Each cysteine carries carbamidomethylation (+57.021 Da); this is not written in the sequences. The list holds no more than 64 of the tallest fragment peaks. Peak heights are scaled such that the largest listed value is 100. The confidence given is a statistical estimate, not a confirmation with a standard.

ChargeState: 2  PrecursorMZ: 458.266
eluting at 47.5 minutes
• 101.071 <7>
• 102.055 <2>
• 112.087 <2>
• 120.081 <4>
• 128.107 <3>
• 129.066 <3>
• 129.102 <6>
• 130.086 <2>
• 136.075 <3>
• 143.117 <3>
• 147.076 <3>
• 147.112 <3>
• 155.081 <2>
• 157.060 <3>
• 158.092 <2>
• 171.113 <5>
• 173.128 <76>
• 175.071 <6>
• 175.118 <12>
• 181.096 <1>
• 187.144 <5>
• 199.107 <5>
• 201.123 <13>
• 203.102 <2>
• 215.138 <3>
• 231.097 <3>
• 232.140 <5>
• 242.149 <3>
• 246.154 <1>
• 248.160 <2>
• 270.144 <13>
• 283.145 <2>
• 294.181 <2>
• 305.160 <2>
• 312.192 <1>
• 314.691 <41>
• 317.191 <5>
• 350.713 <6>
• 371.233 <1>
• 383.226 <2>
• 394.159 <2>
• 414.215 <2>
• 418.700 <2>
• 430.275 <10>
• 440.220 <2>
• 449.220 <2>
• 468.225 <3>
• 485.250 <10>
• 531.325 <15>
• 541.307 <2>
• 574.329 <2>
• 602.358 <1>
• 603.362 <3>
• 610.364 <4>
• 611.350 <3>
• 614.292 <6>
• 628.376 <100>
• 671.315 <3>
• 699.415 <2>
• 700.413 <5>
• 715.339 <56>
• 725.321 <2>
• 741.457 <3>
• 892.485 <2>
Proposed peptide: SSIPTLAAR (prob. 0.99)
Mods: none | Elemental formula: C39H70N12O13 | Share of listed intensity explained: 67% | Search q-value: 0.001 | Protein match: glycine--tRNA ligase (AXG93_4804s1110, A0A176VQ75) | Observed mass: 914.517 Da | Order taken from the database: none
Matched peaks:
• 101.071 <7> ?
• 102.055 <2> ?
• 112.087 <2> R-NH3 immonium
• 120.081 <4> ?
• 128.107 <3> ?
• 129.066 <3> ?
• 129.102 <6> ?
• 130.086 <2> ?
• 136.075 <3> ?
• 143.117 <3> ?
• 147.076 <3> a2
• 147.112 <3> ?
• 155.081 <2> ?
• 157.060 <3> b2-H2O
• 158.092 <2> y1-NH3
• 171.113 <5> internal PT-CO
• 173.128 <76> internal SI-CO
• 175.071 <6> b2
• 175.118 <12> y1
• 181.096 <1> internal PT-H2O
• 187.144 <5> internal TL-CO
• 199.107 <5> internal PT
• 201.123 <13> internal SI
• 203.102 <2> ?
• 215.138 <3> internal TL
• 231.097 <3> ?
• 232.140 <5> ?
• 242.149 <3> ?
• 246.154 <1> y2
• 248.160 <2> ?
• 270.144 <13> b3-H2O
• 283.145 <2> ?
• 294.181 <2> internal IPT-H2O
• 305.160 <2> ?
• 312.192 <1> internal IPT
• 314.691 <41> y6²⁺
• 317.191 <5> y3
• 350.713 <6> ?
• 371.233 <1> y7²⁺
• 383.226 <2> internal PTLA
• 394.159 <2> ?
• 414.215 <2> ?
• 418.700 <2> ?
• 430.275 <10> y4
• 440.220 <2> ?
• 449.220 <2> ?
• 468.225 <3> ?
• 485.250 <10> ?
• 531.325 <15> y5
• 541.307 <2> ?
• 574.329 <2> ?
• 602.358 <1> ?
• 603.362 <3> ?
• 610.364 <4> y6-H2O
• 611.350 <3> y6-NH3
• 614.292 <6> ?
• 628.376 <100> y6
• 671.315 <3> ?
• 699.415 <2> ?
• 700.413 <5> ?
• 715.339 <56> ?
• 725.321 <2> ?
• 741.457 <3> y7
• 892.485 <2> ?

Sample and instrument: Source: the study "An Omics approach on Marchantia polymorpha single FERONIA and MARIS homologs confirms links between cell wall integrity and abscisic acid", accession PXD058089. The material is from Marchantia polymorpha. Sample conditions: run type: fraction series; material: thallus with rhizoids; pooled conditions: Tak-1, Tak-2, Mpfer-1, Mpmri-1; extract: strong cation exchange fractionation; fraction: SCX fraction 7. Enzyme used for proteolysis: trypsin. Spectra were recorded on Q Exactive Plus using HCD fragmentation.